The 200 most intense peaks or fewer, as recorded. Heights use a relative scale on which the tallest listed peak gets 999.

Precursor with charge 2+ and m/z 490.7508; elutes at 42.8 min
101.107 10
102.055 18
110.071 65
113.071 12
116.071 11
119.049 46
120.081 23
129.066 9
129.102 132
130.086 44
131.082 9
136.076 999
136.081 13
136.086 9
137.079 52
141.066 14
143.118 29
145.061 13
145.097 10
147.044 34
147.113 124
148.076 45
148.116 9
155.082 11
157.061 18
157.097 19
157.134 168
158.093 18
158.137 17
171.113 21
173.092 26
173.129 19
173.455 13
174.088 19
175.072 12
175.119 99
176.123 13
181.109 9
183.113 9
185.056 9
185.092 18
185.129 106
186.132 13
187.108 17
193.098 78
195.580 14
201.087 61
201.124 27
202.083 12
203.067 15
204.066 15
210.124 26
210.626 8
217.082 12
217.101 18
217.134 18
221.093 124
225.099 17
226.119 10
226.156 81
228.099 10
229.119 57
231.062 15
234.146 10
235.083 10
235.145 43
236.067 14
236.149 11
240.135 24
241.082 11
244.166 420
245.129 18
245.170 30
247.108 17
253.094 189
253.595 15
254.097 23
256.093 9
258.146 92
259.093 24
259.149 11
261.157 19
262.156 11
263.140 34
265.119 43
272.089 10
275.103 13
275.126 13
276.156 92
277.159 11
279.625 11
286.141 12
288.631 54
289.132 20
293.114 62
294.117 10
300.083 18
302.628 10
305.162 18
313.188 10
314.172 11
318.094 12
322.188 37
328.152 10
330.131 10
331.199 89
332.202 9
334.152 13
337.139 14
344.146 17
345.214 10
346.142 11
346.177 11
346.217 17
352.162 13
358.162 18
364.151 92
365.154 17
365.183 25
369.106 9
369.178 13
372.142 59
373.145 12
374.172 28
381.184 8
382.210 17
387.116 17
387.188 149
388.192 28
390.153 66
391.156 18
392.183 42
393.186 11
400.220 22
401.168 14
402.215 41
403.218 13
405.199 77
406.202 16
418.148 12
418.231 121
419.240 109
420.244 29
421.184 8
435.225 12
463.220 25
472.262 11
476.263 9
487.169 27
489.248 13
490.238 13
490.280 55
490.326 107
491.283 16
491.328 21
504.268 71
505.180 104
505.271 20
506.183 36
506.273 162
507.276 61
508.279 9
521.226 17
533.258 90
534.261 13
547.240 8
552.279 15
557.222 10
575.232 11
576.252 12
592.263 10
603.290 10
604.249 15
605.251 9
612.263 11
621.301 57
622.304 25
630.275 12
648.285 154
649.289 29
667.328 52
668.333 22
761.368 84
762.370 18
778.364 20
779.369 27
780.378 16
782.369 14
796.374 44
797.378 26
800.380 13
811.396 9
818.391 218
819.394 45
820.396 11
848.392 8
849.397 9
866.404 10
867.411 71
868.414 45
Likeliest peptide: IAEYVEEK [99%]
Modified residues: none
Chemical formula: C44H69N9O16
Monoisotopic mass: 979.4862 Da
Precursor mass error: +0.8 ppm
Explained intensity: 36%
Cleavages seen: 7 of 7
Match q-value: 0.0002
Protein's organism: Fusobacterium nucleatum
Observed mass: 979.487 Da
Order not shown by the fragments: none
Peak assignments: y1 at 147.113; y2 at 276.156; y3 at 405.199; y4 at 504.268; y5 at 667.328; y6 at 796.374; y7 at 867.411; b2 at 185.129; b3 at 314.172; y1-H2O at 129.102; y1-NH3 at 130.086; y2-H2O at 258.146; y3-H2O at 387.188; y6-H2O at 778.364; y7-H2O at 849.397; a2 at 157.134; AEY-H2O internal at 346.142; VEE internal at 358.162; AEY internal at 364.151; EYV-H2O internal at 374.172; EYV internal at 392.183; AEYV internal at 463.220; EYVE internal at 521.226; immonium K at 101.107; immonium E at 102.055; immonium Y at 136.076; immonium Y M+1 at 137.079; y1 M+1 at 148.116; a2 M+1 at 158.137; b2 M+1 at 186.132; y2-H2O M+1 at 259.149; y2 M+1 at 277.159; AEY internal M+1 at 365.154; y3-H2O M+1 at 388.192; EYV internal M+1 at 393.186; y3 M+1 at 406.202; y4 M+1 at 505.271; y5 M+1 at 668.333; y6 M+1 at 797.378; y7 M+1 at 868.414

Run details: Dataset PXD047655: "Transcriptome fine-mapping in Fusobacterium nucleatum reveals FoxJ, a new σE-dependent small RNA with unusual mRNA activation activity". Source organism: Fusobacterium nucleatum subsp. nucleatum ATCC 23726. Experimental condition: strain: ATCC 23726; material: cells; genome: NZ_CP028109.1. The enzyme used for digestion was trypsin. Mass spectrometer Orbitrap Fusion, fragmentation HCD.